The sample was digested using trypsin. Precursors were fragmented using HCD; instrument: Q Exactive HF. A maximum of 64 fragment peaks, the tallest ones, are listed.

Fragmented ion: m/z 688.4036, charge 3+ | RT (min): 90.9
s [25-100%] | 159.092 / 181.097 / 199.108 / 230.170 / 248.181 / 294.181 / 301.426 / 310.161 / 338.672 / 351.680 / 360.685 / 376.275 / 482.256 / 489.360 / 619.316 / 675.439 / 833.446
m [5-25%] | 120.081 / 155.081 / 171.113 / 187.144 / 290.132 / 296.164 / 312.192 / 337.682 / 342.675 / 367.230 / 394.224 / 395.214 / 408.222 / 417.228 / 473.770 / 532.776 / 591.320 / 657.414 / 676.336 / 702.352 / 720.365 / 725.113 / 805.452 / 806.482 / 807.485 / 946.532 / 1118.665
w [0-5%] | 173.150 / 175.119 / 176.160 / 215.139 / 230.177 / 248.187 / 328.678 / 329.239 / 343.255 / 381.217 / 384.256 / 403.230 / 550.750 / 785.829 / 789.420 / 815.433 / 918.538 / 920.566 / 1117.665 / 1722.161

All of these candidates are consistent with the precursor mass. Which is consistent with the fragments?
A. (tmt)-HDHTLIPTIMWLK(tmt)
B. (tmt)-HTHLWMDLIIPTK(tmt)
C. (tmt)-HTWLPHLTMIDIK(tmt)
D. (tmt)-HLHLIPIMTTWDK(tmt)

Selected: A, (tmt)-HDHTLIPTIMWLK(tmt).

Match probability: 99%
Marked peaks: 159.092 -> imm W | 171.113 -> internal-PT-28 | 181.097 -> internal-PT-18 | 187.144 -> internal-TL-28 | 199.108 -> internal-PT | 215.139 -> internal-TL | 230.170 -> whole tag | 294.181 -> internal-IPT-18 | 310.161 -> b3(2+) | 312.192 -> internal-IPT | 351.680 -> b4-18(2+) | 360.685 -> b4(2+) | 367.230 -> b1 | 376.275 -> y1 | 408.222 -> b5-18(2+) | 417.228 -> b5(2+) | 473.770 -> b6(2+) | 482.256 -> b2 | 489.360 -> y2 | 591.320 -> a3 | 619.316 -> b3 | 675.439 -> y3 | 702.352 -> b4-18 | 720.365 -> b4 | 805.452 -> a5 | 806.482 -> y4 | 815.433 -> b5-18 | 833.446 -> b5 | 918.538 -> a6 | 946.532 -> b6 | 1117.665 -> y7